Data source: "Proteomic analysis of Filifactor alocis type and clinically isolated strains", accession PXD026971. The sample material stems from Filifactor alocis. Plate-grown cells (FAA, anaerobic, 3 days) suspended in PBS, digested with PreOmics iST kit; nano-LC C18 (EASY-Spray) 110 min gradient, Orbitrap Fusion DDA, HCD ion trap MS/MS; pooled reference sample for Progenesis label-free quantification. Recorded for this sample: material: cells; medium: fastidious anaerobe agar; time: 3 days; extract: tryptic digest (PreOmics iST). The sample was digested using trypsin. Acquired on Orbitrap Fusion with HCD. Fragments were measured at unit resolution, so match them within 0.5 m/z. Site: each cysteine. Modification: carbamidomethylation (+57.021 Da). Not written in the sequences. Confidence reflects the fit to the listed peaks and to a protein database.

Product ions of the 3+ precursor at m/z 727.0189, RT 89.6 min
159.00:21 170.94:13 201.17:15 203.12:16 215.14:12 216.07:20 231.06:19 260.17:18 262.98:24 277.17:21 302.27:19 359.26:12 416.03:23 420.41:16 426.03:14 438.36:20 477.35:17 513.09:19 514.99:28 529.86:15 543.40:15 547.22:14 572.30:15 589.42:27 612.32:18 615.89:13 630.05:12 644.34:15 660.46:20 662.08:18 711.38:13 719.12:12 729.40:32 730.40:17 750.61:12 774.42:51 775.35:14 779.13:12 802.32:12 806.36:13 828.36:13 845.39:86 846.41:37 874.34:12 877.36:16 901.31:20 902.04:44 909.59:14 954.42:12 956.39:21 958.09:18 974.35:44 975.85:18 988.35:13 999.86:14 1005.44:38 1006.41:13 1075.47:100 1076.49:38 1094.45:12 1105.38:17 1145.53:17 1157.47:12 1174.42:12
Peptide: SAGAEVDVFEVTEANADDVLK
Estimated confidence: 0.99
Modifications: none
Elemental formula: C93H147N23O37
Theoretical neutral mass: 2178.0328 Da
Precursor mass error: +0.9 ppm
Share of listed intensity explained: 55%
Bonds covered: 14 of 20
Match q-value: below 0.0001
Protein: Flavodoxin (HMPREF0389_00549, D6GSJ1)
Position in protein: 28-48
Precursor neutral mass: 2178.035 Da
Order not fixed by the main ion series: S1-A2, A4-E5, V6-D7, F9-E10, L20-K21
Annotation: b2 (159.00); b3 (216.07); y2 (260.17); y3 (359.26); b5 (416.03); y5-NH3 (572.30); y5 (589.42); b7-H2O (612.32); b7 (630.05); y6 (660.46); b8-H2O (711.38); b8 (729.40); b8 iso1 (730.40); y7 (774.42); y8-NH3 (828.36); y8 (845.39); y8 iso1 (846.41); b18-H2O^2 (902.04); y9-H2O (956.39); y9 (974.35); b10 (1005.44); b10 iso1 (1006.41); y10 (1075.47); y10 iso1 (1076.49); y11 (1174.42)